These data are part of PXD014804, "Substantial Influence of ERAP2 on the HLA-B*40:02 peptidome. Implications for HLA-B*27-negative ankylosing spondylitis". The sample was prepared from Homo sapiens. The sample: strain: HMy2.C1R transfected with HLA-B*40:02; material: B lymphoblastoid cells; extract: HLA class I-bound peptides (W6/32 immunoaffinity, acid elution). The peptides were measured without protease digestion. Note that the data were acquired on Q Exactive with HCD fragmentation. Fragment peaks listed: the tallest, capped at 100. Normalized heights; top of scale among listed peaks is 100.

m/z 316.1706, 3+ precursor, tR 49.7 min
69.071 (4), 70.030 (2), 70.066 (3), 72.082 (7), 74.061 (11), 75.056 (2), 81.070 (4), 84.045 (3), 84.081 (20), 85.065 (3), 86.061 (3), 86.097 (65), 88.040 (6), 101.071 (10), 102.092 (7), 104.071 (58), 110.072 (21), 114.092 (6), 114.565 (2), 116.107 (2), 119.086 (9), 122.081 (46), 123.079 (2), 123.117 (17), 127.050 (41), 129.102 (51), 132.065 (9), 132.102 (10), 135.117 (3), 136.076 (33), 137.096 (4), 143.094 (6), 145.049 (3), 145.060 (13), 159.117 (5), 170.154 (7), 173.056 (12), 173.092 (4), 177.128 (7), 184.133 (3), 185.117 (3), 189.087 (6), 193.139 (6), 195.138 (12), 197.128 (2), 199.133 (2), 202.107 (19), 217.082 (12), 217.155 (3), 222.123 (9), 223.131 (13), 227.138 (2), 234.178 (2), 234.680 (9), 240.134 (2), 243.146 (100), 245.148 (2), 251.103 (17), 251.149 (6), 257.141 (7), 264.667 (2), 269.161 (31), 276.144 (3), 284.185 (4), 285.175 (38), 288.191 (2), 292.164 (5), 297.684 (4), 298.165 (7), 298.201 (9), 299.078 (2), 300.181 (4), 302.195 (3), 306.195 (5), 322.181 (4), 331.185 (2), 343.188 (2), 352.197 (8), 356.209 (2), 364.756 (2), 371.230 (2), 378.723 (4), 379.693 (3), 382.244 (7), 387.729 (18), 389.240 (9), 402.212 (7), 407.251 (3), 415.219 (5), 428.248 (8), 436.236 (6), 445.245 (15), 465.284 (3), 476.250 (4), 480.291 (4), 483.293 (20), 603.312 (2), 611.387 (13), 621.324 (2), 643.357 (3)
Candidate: GDYKTIHL, firm
Chemical formula: C43H67N11O13
Backbone bonds with an ion: 7 of 7
Protein match: Staphylococcal nuclease domain-containing protein 1 (SND1, Q7KZF4)
Taxon: Homo sapiens
Neutral mass: 945.490 Da
Annotated peaks: 132.10 y1, 269.16 y2, 382.24 y3, 483.29 y4, 611.39 y5, 306.20 y5^2, 387.73 y6^2, 445.25 y7^2, 173.06 b2, 114.09 y1-H2O, 251.15 y2-H2O, 465.28 y4-H2O, 297.68 y5-NH3^2, 378.72 y6-H2O^2, 436.24 y7-H2O^2, 145.06 a2, 352.20 int(TIH), 480.29 int(KTIH), 74.06 Imm-T, 84.08 Imm-K-NH3, 86.10 Imm-L/I, 88.04 Imm-D, 110.07 Imm-H, 136.08 Imm-Y